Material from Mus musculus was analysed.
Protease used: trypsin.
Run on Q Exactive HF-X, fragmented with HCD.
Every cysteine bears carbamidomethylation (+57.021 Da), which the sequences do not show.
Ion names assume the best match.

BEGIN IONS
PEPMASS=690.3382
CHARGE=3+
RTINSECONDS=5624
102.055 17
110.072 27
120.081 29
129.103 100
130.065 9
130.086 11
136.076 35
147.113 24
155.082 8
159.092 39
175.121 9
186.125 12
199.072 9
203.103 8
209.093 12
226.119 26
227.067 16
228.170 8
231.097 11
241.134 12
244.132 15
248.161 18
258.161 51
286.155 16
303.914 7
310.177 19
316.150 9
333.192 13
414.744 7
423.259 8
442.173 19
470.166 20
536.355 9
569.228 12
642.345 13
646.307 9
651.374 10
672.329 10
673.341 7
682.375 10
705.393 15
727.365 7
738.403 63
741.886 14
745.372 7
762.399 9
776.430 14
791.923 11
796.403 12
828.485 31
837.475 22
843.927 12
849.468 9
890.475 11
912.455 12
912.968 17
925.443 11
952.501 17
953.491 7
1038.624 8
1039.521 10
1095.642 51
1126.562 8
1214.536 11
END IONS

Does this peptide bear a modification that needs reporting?
No modification to report.

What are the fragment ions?
147.113 [y1 +K]; 310.177 [y2 +Y]; 423.259 [y3 +L]; 651.374 [y5 +DL]; 738.403 [y6 +S]; 837.475 [y7 +V]; 952.501 [y8 +D]; 1039.521 [y9 +S]; 1126.562 [y10 +S]; 741.886 [y13++ +KVE]; 912.968 [y16++ +GWV]; 129.103 [y1-H2O]; 130.086 [y1-NH3]; 227.067 [b2-H2O]; 470.166 [b4-H2O]; 569.228 [b5-H2O]; 796.403 [b7-H2O]; 925.443 [b8-H2O]; 1214.536 [b11-H2O]; 102.055 [a1]; 316.150 [internal VES]; 136.076 [Y immonium]; 159.092 [W immonium]

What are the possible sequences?
EDGWVKVESSDVSDLLYK
Estimated confidence: firm

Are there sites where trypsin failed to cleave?
Number missed: 1, directly after K6.